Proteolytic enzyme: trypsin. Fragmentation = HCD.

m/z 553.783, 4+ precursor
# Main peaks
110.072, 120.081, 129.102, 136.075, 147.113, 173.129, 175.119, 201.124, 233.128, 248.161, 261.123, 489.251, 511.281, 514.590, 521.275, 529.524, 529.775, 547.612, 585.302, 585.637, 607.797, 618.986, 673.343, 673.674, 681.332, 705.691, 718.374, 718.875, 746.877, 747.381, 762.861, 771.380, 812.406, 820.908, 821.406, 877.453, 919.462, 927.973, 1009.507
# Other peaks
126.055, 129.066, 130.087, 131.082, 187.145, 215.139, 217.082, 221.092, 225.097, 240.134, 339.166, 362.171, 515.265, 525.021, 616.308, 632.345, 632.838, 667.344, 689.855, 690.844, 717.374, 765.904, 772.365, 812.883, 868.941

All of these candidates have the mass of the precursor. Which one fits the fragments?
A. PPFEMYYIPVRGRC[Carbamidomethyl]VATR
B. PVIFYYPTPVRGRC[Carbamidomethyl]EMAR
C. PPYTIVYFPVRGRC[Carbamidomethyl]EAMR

C fits best. b and y ions matched in the spectrum: 4 for A, 3 for B and 14 for C.

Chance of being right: 99%
Assigned peaks: [(120.081, "imm(F)"), (136.075, "imm(Y)"), (175.119, "y1"), (187.145, "internal TI-28"), (215.139, "internal TI"), (233.128, "internal PY-28"), (261.123, "internal PY"), (362.171, "internal PYT"), (514.590, "y12^3"), (529.524, "y17^4"), (529.775, "y17^4+i"), (547.612, "y13^3"), (585.302, "y14^3"), (585.637, "y14^3+i"), (607.797, "y10-17^2"), (616.308, "y10^2"), (618.986, "y15^3"), (673.343, "y16^3"), (673.674, "y16^3+i"), (681.332, "y11-17^2"), (689.855, "y11^2"), (705.691, "y17^3"), (762.861, "y12-17^2"), (771.380, "y12^2"), (812.406, "y13-17^2"), (820.908, "y13^2"), (821.406, "y13^2+i"), (868.941, "y14-17^2"), (877.453, "y14^2"), (919.462, "y15-17^2"), (927.973, "y15^2"), (1009.507, "y16^2")]